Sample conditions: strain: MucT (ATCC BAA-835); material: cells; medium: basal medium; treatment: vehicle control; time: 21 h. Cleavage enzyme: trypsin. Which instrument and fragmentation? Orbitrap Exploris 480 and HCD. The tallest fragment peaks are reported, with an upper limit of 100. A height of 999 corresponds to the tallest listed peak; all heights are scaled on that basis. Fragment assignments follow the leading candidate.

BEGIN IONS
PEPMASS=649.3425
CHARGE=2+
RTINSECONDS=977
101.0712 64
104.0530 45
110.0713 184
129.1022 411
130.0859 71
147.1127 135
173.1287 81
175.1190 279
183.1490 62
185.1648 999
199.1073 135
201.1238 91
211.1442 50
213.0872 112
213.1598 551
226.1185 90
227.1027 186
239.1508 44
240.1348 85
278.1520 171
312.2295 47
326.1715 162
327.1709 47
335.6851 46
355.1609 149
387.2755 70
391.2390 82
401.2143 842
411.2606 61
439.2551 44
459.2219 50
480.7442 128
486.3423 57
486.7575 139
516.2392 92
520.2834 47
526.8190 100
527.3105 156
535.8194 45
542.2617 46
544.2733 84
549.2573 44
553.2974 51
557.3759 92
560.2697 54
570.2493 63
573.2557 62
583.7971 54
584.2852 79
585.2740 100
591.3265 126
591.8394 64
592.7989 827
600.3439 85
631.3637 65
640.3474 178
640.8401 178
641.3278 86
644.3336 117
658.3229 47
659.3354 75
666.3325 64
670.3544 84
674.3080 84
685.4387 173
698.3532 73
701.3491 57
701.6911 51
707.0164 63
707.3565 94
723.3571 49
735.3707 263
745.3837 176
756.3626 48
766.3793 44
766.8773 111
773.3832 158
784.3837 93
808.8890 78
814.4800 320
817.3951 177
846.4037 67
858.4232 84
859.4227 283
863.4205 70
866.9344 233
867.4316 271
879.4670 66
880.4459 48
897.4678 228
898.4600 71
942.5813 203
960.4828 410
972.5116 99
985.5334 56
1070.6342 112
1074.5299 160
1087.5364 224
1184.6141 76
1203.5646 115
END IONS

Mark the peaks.
y1 175.1190; y3 401.2143; y4 516.2392; y5 644.3336; y6 745.3837; y7 859.4227; y8 972.5116; y8++ 486.7575; y9 1087.5364; y9++ 544.2733; y10++ 592.7989; b2 211.1442; b3 326.1715; b4 439.2551; b5 553.2974; b8 897.4678; y10-H2O++ 583.7971; y10-NH3++ 584.2852; b8-NH3 880.4459; a2 183.1490; a4 411.2606; int(NTKD) 459.2219

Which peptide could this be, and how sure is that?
{"LPDLNTKDPER": "99%"}
Probably co-isolated: VIVTSNKENPQGSAEIMK, charge 3, m/z 649.01; its peaks: y1 147.1127; b2 213.1598; y2 278.1520; b3 312.2295; y3 391.2390; y4 520.2834; y7 735.3707; y9 960.4828; b9 985.5334; y10 1074.5299; y11 1203.5646